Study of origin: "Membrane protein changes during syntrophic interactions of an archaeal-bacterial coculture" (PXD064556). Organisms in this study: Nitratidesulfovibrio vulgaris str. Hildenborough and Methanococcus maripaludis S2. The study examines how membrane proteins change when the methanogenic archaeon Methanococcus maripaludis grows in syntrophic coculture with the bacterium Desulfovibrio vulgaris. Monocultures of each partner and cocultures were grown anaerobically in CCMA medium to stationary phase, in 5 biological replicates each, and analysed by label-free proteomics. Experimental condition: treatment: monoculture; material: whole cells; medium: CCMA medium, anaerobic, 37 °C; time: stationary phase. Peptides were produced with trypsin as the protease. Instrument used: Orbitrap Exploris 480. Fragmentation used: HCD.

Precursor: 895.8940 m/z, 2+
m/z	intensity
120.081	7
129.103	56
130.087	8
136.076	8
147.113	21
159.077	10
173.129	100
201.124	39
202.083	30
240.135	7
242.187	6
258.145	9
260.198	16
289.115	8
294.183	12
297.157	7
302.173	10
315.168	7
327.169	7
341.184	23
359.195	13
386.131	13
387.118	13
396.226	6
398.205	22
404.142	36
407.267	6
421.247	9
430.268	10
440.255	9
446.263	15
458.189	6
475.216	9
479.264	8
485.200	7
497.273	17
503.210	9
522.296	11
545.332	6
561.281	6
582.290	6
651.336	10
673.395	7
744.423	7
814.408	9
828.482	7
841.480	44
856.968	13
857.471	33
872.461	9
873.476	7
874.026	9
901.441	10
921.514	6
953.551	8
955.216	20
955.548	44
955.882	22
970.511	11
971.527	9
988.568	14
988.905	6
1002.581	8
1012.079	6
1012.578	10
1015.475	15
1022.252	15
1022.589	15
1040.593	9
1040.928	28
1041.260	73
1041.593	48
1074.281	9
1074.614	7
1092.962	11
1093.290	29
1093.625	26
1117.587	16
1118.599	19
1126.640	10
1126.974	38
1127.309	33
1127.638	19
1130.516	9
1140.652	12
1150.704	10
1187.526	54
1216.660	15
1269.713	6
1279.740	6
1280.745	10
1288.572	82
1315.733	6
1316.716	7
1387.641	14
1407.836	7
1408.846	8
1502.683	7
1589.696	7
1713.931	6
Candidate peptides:
* SNSDVTGDNSYEDLFK	99%
Theoretical neutral mass: 1789.7643 Da
Explained intensity: 29%
Cleavages seen: 13 of 15
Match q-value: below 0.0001
Peaks accounted for: 147.113 y(1), 294.183 y(2), 407.267 y(3), 522.296 y(4), 651.336 y(5), 814.408 y(6), 901.441 y(7), 1015.475 y(8), 1187.526 y(10), 1288.572 y(11), 1387.641 y(12), 1502.683 y(13), 1589.696 y(14), 202.083 b(2), 289.115 b(3), 404.142 b(4), 503.210 b(5), 129.103 y(1)-H2O, 130.087 y(1)-NH3, 386.131 b(4)-H2O, 387.118 b(4)-NH3, 485.200 b(5)-H2O, 475.216 a(5), 240.135 internal-VTG-H2O, 258.145 internal-VTG, 120.081 immonium F, 136.076 immonium Y